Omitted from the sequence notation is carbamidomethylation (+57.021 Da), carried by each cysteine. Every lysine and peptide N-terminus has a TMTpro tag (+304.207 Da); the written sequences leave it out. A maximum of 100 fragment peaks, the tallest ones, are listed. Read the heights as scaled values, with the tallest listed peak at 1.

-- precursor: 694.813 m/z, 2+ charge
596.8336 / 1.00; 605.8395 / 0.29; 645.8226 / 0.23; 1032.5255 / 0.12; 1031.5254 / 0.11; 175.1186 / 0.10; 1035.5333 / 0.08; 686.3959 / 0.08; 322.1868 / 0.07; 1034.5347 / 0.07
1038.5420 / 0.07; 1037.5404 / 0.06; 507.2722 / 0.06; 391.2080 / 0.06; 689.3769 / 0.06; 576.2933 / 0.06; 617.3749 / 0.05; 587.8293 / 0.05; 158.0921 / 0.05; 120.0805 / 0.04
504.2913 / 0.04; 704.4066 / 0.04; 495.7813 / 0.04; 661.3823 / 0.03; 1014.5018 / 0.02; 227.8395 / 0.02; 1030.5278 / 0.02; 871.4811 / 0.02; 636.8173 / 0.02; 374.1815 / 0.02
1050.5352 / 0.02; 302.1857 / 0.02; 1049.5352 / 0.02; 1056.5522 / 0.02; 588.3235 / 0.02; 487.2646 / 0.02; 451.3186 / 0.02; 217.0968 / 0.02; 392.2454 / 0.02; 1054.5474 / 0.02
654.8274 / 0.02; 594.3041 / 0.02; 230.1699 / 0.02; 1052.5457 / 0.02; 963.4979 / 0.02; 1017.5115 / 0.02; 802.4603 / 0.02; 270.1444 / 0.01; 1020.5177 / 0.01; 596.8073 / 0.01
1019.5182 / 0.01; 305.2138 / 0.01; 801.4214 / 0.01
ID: SDS[Phospho]LLS[Phospho]FR
Confidence in the match: confident, 98%
Other possibilities: none close
Modifications: phosphorylation on S3 and phosphorylation on S6
Matched intensity: 25%
Cleavages seen: 4 of 7
Source protein: Cdc42 effector protein 1 (CDC42EP1, Q00587)
Position in protein: 190-197
Observed mass: 1387.611 Da
Labelled peaks: F immonium 120.0805, y1-NH3 158.0921, y1 175.1186, whole tag 305.2138, y2 322.1868, y3-H3PO4 391.2080, b1 392.2454, y4-H3PO4 504.2913, b2 507.2722, b3-H3PO4 576.2933, y5-H3PO4 617.3749, precursor-H3PO4++ 645.8226, b4-H3PO4 689.3769, b5-H3PO4 802.4603

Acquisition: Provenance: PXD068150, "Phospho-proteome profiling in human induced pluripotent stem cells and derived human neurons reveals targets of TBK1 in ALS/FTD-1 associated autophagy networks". Derived from Homo sapiens. The protein sample was treated with trypsin for digestion. These are HCD spectra.